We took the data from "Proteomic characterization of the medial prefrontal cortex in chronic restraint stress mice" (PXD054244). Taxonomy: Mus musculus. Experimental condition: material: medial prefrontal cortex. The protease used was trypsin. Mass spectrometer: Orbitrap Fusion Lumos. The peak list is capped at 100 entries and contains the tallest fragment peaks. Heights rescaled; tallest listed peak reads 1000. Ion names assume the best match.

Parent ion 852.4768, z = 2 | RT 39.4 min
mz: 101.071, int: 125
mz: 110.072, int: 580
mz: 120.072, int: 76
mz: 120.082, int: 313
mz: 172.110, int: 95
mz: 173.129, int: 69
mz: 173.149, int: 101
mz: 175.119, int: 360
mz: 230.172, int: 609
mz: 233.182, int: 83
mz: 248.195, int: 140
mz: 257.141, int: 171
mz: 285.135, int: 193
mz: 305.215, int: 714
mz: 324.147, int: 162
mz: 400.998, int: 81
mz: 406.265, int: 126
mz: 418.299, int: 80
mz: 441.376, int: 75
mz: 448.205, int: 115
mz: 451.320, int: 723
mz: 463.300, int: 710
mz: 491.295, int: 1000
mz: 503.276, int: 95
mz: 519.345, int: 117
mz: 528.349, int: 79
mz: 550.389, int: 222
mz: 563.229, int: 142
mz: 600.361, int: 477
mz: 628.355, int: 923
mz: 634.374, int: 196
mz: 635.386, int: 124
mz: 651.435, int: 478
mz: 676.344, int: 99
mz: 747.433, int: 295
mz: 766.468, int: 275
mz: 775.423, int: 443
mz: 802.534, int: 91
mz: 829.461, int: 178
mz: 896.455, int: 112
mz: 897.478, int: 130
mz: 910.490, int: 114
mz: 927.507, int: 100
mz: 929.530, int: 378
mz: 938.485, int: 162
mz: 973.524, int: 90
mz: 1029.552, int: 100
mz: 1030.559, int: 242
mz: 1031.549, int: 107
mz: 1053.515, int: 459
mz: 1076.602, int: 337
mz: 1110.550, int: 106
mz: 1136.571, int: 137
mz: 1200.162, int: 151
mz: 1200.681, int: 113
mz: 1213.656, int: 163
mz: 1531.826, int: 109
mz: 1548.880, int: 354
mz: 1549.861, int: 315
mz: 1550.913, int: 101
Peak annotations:
- y1, 451.320
- y2, 550.389
- y3, 651.435
- y4, 766.468
- y5, 929.530
- y6, 1076.602
- y7, 1213.656
- b1, 491.295
- b2, 628.355
- b3, 775.423
- b4, 938.485
- b5, 1053.515
- a1, 463.300
- a2, 600.361
- a3, 747.433
- a4, 910.490
- int HF-CO, 257.141
- int HF, 285.135
- int HFYD, 563.229
- immonium H, 110.072
- immonium F, 120.082
- cleaved tag, 305.215
Ranked matches:
- [TMTpro]-WHFYDTVK[TMTpro]	high, 99%
Modifications: a TMTpro tag on the N-terminus and a TMTpro tag on K8; Molecular formula: C70[13C]14H120N14[15N]4O19; Calculated monoisotopic mass: 1702.9328 Da; Explained intensity: 63%; Bonds covered: 7 of 7; From protein: Succinate dehydrogenase [ubiquinone] flavoprotein subunit, mitochondrial (Sdha, Q8K2B3); Position in protein: 121-128; Observed mass: 1702.939 Da; Order taken from the database: none